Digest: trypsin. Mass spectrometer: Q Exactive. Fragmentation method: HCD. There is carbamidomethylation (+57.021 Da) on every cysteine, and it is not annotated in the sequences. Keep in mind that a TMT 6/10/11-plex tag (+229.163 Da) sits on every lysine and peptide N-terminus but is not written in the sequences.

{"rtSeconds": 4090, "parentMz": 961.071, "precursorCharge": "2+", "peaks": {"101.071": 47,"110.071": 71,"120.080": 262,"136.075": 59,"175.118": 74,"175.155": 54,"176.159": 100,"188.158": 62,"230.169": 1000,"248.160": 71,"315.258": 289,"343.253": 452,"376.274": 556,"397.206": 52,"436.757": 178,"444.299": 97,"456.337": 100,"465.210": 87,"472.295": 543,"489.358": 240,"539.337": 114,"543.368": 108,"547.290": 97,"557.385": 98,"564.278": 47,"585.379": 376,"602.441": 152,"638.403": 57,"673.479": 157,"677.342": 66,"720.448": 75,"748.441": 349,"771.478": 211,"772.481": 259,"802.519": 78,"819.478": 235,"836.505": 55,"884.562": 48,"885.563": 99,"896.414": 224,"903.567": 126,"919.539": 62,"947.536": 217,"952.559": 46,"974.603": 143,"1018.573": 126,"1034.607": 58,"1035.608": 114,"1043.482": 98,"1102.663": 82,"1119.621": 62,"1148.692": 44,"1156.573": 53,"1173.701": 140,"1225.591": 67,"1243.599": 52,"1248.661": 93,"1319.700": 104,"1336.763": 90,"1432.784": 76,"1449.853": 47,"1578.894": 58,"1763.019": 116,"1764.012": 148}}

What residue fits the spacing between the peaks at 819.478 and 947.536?
The gap equals 128.058 and corresponds to glutamine (Q), which has a residue mass of 128.059.

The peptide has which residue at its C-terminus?
Lysine, symbol K.

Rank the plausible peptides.
LELYAQATEALLK - 99%

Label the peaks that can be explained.
- intact tag, 230.169
- y1, 376.274
- b2, 472.295
- b1, 343.253
- b3, 585.379
- b4, 748.441
- a1, 315.258
- y2, 489.358
- b5, 819.478
- b6, 947.536
- y4, 673.479
- y3, 602.441
- y7, 974.603
- y9, 1173.701
- y6, 903.567
- b7, 1018.573
- b10, 1319.700
- y6-18, 885.563
- a3, 557.385
- a2, 444.299
- b9, 1248.661
- y10, 1336.763
- y8, 1102.663
- y5, 802.519
- b11, 1432.784
- a4, 720.448
- b8, 1119.621
- a6, 919.539
- Imm-Y, 136.075
- y12, 1578.894
- Imm-Q, 101.071
- y11, 1449.853
- precursor-17(2+), 952.559

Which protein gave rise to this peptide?
Nondiscriminating glutamyl-tRNA synthetase EARS2, mitochondrial (EARS2, Q5JPH6), residues 121 to 133.

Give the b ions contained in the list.
b1, b2, b3, b4, b5, b6, b7, b8, b9, b10 and b11.

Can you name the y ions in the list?
y1, y2, y3, y4, y5, y6, y7, y8, y9, y10, y11 and y12.

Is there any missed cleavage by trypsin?
There are none.